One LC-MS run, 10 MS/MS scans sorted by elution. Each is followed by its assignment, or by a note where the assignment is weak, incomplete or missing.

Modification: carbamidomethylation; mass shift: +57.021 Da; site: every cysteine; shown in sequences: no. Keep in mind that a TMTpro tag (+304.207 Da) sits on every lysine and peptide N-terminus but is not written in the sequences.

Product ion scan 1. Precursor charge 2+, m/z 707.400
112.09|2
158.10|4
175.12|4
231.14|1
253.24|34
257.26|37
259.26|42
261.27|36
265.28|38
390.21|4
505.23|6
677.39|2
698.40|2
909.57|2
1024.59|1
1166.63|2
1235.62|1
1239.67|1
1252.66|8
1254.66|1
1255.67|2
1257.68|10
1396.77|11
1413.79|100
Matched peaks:
- 112.09: R-NH3 immonium
- 175.12: y1+
- 390.21: y3+
- 505.23: y4+
- 698.40: parent-H2O++
- 909.57: b3+
- 1024.59: b4+
- 1239.67: b6+
- 1413.79: parent+
Interpretation: KGDDQSR, strong, 90%
Calculated monoisotopic mass: 1412.7869 Da; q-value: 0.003; Protein's organism: Cricetulus griseus

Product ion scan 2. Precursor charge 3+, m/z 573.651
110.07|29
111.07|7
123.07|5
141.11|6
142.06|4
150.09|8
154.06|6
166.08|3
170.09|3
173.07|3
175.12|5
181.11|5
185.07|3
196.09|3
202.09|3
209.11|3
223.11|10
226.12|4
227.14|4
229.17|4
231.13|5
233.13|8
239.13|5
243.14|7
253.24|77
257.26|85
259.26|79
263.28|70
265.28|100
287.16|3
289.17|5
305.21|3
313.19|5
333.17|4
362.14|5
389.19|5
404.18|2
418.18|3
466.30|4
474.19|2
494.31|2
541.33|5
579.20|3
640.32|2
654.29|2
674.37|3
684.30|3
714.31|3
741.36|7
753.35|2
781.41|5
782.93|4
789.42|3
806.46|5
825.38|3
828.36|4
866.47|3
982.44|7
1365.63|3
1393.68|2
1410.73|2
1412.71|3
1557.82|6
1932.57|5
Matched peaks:
- 110.07: H immonium
- 175.12: y1+
- 305.21: intact tag
- 466.30: b3++
- 714.31: y6-NH3+
- 828.36: y8-NH3+
- 982.44: y9+
Interpretation: KHGGPSDQER, strong, 90%
Calculated monoisotopic mass: 1717.9357 Da; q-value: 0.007; Protein's organism: Cricetulus griseus

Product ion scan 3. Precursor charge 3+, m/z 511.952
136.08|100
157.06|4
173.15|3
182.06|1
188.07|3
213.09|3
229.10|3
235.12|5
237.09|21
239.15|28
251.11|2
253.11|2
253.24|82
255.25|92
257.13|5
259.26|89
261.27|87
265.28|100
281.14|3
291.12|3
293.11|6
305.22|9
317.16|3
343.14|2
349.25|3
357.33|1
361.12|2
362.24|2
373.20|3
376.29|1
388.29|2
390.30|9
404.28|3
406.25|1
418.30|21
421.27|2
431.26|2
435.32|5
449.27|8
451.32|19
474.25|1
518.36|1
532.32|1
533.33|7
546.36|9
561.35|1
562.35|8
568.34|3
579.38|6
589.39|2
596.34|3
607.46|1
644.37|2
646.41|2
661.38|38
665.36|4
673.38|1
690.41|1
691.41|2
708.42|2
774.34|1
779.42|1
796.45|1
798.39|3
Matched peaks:
- 305.22: intact tag
- 362.24: b1+
- 421.27: a2+
- 431.26: b2-H2O+
- 449.27: b2+
- 451.32: y1+
- 568.34: a3+
- 596.34: b3+
- 665.36: b4-H2O+
- 798.39: b5+
Interpretation: GSFSDADVK, strong, 90%
Calculated monoisotopic mass: 1532.8332 Da; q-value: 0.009; Protein's organism: Cricetulus griseus

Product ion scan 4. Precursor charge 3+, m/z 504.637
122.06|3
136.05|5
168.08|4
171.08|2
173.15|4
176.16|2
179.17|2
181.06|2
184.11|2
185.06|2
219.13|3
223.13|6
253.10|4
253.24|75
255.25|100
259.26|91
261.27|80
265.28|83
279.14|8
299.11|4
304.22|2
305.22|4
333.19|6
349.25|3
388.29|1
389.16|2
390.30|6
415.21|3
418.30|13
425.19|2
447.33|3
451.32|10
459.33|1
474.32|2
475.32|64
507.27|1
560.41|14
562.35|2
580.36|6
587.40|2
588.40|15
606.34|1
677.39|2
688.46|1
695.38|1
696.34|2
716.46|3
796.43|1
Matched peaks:
- 390.30: a1+
- 418.30: b1+
- 447.33: a2+
- 451.32: y1+
- 475.32: b2+
- 560.41: a3+
- 562.35: y2-H2O+
- 580.36: y2+
- 588.40: b3+
- 688.46: a4+
- 695.38: y3+
- 716.46: b4+
- 796.43: y4+
Interpretation: LGIQTDEK, very strong, 99%
Calculated monoisotopic mass: 1510.8852 Da; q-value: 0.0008; Protein's organism: Cricetulus griseus

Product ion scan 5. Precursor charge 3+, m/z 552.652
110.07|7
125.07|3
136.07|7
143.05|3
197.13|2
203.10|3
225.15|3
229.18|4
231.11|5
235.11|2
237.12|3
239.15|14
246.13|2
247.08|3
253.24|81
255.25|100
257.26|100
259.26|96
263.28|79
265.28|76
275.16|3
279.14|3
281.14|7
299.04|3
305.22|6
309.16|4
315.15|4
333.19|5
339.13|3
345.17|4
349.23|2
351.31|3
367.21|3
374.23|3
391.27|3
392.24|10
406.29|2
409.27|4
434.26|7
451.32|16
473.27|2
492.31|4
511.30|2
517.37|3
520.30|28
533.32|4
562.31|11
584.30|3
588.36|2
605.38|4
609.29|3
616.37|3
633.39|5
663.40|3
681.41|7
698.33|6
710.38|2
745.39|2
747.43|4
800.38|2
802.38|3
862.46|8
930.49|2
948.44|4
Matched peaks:
- 305.22: intact tag
- 392.24: b1+
- 451.32: y1+
- 492.31: a2+
- 520.30: b2+
- 616.37: b3-NH3+
- 633.39: b3+
- 663.40: y3-H2O+
- 681.41: y3+
- 747.43: b4+
- 862.46: b5+
Interpretation: SQLNDLETK, strong, 90%
Calculated monoisotopic mass: 1654.9387 Da; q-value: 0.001

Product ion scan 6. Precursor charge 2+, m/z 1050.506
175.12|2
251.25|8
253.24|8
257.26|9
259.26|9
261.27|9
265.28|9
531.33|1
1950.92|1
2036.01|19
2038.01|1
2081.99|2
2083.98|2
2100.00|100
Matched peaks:
- 175.12: y1+
- 531.33: y5+
- 2100.00: parent+
Interpretation: ELDLSNNCM[Oxidation]GDSGVLR, weak, 60%

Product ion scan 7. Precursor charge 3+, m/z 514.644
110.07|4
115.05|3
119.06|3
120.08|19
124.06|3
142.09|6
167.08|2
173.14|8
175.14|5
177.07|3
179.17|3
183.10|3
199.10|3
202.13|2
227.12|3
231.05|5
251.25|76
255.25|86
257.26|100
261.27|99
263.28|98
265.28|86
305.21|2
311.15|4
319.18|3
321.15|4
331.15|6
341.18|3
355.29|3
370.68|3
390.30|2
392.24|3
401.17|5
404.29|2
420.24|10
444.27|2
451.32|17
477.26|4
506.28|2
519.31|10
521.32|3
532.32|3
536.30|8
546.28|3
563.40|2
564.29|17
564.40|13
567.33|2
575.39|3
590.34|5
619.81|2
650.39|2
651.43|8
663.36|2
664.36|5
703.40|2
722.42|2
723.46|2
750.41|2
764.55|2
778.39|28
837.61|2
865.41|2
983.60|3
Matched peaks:
- 392.24: a1+
- 420.24: b1+
- 451.32: y1+
- 477.26: b2+
- 536.30: a3+
- 546.28: b3-H2O+
- 564.29: b3+
- 564.40: y2+
- 651.43: y3+
- 663.36: b4+
- 778.39: b5+
Interpretation: DGSVDISLK, strong, 90%
Calculated monoisotopic mass: 1540.8958 Da; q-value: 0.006

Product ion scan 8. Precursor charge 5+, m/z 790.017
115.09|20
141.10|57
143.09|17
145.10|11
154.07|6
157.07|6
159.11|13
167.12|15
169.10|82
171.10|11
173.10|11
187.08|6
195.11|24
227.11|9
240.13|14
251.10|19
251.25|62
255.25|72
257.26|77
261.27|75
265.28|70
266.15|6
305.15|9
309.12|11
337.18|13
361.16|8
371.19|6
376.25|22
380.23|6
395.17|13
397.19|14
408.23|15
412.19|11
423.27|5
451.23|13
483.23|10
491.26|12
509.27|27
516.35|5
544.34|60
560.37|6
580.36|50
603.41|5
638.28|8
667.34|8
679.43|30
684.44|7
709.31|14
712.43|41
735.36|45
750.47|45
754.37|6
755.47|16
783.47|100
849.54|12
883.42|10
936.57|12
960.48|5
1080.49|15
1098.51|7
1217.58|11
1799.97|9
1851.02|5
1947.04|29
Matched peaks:
- 240.13: int. APA
- 266.15: int. PAP
- 337.18: int. PAPA
- 376.25: b1+
- 408.23: int. PAPAA
- 509.27: int. PPAAAT
- 516.35: a3+
- 544.34: b3+
- 580.36: y2+
- 603.41: int. AVK
- 638.28: int. PEPQGE
- 679.43: y3+
- 684.44: a5+
- 712.43: b5+
- 750.47: y4+
- 755.47: a6+
- 783.47: b6+
- 849.54: y5+
- 936.57: y6+
- 1799.97: b17+
- 1947.04: y17+
Interpretation: APAPAAPPAAATPEPQGEAPPAAATASSEQSVAVKE, strong, 90%
Calculated monoisotopic mass: 3945.0617 Da; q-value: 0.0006; Protein's organism: Cricetulus griseus

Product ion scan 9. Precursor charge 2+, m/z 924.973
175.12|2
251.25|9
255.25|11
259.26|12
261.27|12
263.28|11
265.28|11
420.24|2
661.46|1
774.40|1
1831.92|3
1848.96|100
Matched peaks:
- 175.12: y1+
- 420.24: b1+
Interpretation: DPECVNNLLEVSR, weak, 60%

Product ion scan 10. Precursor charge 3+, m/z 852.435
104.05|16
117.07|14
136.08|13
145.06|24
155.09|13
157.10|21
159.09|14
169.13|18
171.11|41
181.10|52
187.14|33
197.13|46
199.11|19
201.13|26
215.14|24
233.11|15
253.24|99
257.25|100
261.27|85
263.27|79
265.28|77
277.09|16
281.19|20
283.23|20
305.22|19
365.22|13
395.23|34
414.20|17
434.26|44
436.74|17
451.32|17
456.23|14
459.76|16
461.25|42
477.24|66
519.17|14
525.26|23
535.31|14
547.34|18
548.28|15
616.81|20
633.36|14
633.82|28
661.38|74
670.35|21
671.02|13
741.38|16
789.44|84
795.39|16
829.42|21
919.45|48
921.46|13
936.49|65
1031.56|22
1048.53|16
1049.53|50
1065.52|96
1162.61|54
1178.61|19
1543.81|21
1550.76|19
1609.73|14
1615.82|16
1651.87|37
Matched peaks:
- 104.05: M immonium
- 305.22: intact tag
- 434.26: b1+
- 461.25: y4+
- 547.34: b2+
- 661.38: b3+
- 789.44: b4+
- 919.45: b5-NH3+
- 936.49: b5+
- 1065.52: b6+
- 1178.61: b7+
- 1550.76: b11+
Interpretation: EINQM[Oxidation]EISGDITLTSAAPTMI, moderate, 65%; else EINQMEISGDITLTSAAPTM[Oxidation]I, very weak, 25%

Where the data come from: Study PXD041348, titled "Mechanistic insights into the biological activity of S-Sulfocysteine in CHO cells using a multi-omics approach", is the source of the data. The biological source of the sample is Cricetulus griseus. Sample conditions: run type: fraction series; strain: CHO-K1 GS; material: cells; extract: tryptic peptides, high pH reversed-phase fraction; fraction: fraction 2. Protease used: trypsin. The instrument was timsTOF Pro.